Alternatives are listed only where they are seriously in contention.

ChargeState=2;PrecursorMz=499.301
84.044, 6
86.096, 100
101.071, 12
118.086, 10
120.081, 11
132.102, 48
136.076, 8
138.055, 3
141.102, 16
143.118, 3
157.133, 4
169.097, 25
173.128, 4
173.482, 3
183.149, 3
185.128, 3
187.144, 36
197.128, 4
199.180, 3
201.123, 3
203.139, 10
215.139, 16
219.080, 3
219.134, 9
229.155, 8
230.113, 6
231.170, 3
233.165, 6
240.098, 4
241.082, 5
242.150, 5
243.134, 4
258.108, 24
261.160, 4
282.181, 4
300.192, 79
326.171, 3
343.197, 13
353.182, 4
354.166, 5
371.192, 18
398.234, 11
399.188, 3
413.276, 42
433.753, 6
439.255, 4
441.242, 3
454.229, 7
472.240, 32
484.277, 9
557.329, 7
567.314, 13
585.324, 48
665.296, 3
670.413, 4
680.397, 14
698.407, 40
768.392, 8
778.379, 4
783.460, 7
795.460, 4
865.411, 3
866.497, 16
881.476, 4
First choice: TIQEILPAL (firm)
PTMs: none | Monoisotopic mass: 996.5855 Da | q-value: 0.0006 | Stretches of unproven order: T1-I2
Identified fragments: 84.044 is E-H2O immonium, 86.096 is L/I immonium, 101.071 is Q immonium, 132.102 is y1, 141.102 is int. PA-CO, 169.097 is int. PA, 185.128 is y2-H2O, 187.144 is a2, 197.128 is b2-H2O, 203.139 is y2, 215.139 is b2, 230.113 is int. QE-CO, 240.098 is int. QE-H2O, 242.150 is int. IQ, 243.134 is int. EI, 258.108 is int. QE, 282.181 is y3-H2O, 300.192 is y3, 326.171 is b3-NH3, 343.197 is b3, 353.182 is int. IQE-H2O, 371.192 is int. IQE, 413.276 is y4, 454.229 is b4-H2O, 472.240 is b4, 484.277 is int. IQEI, 557.329 is a5, 567.314 is b5-H2O, 585.324 is b5, 670.413 is a6, 680.397 is b6-H2O, 698.407 is b6, 783.460 is y7, 795.460 is b7, 866.497 is b8

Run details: The sample was sourced from Homo sapiens. Recorded for this sample: run type: fraction series; strain: SK-N-MC expressing HLA-A*02:01; material: cells; health: Ewing sarcoma; treatment: interferon gamma; dose: 100 IU/mL; time: 24 h; extract: HLA class I peptides (bb7.2 immunoprecipitation); fraction: 1. The peptides went into the measurement without being digested by a protease. Instrument used: Orbitrap Fusion. Fragmentation used: HCD.